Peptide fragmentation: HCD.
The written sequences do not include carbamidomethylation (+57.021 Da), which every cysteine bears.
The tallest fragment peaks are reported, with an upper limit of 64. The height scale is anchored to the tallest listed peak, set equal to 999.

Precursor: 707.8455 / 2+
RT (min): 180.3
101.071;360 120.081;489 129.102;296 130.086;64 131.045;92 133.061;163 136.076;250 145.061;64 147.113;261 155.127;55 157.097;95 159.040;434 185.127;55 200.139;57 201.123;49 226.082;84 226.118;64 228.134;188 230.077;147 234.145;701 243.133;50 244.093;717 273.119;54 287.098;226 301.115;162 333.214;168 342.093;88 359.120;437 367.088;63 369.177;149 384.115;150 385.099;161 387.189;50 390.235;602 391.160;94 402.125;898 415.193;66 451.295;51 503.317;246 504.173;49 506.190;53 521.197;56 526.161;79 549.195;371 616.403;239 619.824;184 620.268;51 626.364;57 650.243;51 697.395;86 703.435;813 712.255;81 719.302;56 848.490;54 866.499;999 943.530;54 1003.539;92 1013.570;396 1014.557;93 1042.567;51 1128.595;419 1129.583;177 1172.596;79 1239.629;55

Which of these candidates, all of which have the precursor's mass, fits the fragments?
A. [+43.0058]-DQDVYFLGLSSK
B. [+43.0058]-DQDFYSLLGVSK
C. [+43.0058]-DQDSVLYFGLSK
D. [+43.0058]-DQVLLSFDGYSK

B, namely [+43.0058]-DQDFYSLLGVSK.

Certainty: high
Peaks accounted for: [(147.113, "y1"), (234.145, "y2"), (333.214, "y3"), (390.235, "y4"), (503.317, "y5"), (616.403, "y6"), (703.435, "y7"), (866.499, "y8"), (1013.570, "y9"), (1128.595, "y10"), (159.040, "b1"), (287.098, "b2"), (402.125, "b3"), (549.195, "b4"), (712.255, "b5"), (129.102, "y1-H2O"), (130.086, "y1-NH3"), (848.490, "y8-H2O"), (1239.629, "y11-NH3"), (619.824, "y11-H2O²⁺"), (384.115, "b3-H2O"), (385.099, "b3-NH3"), (131.045, "a1"), (521.197, "a4"), (157.097, "internal GV"), (201.123, "internal SL"), (244.093, "internal QD"), (391.160, "internal QDF"), (101.071, "Imm-Q"), (120.081, "Imm-F"), (136.076, "Imm-Y")]